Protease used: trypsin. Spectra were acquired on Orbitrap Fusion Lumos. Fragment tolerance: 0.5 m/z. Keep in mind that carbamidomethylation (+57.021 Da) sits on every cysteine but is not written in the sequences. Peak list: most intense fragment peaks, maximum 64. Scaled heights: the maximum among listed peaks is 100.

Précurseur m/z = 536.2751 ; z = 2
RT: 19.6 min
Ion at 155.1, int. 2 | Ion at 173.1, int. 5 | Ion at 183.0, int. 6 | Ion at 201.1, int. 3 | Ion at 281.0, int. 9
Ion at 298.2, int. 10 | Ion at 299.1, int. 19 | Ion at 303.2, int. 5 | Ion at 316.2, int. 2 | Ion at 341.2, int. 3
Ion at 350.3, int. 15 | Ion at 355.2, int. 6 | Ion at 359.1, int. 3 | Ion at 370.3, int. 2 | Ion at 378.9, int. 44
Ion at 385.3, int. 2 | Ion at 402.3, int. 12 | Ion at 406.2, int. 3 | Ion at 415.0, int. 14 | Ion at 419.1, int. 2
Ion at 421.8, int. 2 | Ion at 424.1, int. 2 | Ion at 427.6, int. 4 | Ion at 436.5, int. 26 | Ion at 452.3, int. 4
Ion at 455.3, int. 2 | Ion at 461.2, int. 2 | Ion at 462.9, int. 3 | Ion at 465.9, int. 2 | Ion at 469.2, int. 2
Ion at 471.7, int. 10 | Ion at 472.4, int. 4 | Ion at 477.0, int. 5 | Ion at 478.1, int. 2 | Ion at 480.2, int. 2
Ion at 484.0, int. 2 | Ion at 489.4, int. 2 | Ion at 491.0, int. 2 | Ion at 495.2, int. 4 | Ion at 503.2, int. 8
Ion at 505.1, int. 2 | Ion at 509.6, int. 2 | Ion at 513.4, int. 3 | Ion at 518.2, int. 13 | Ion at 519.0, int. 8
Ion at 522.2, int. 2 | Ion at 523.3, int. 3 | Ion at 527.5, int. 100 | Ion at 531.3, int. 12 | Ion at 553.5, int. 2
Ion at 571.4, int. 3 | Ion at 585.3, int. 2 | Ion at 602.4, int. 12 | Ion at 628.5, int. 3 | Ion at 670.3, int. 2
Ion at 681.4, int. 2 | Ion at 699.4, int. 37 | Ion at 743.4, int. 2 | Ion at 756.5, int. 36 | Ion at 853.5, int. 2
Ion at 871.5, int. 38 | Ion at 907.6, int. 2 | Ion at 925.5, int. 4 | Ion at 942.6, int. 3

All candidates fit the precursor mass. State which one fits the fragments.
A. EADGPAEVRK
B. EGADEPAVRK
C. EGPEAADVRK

The answer is A.

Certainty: 0.99
Peaks accounted for: 527.5 precursor-H2O++; 378.9 y7++; 871.5 y8; 699.4 y6; 756.5 y7; 436.5 y8++; 299.1 b3-NH3; 350.3 y6++; 602.4 y5; 531.3 y4; 402.3 y3; 298.2 b3-H2O; 471.7 y9++; 183.0 b2-H2O; 355.2 b4-H2O; 173.1 a2; 303.2 y2; 452.3 b5-H2O; 523.3 b6-H2O; 942.6 y9; 513.4 y4-H2O; 201.1 b2; 907.6 b9-H2O; 316.2 b3; 853.5 y8-H2O; 670.3 b7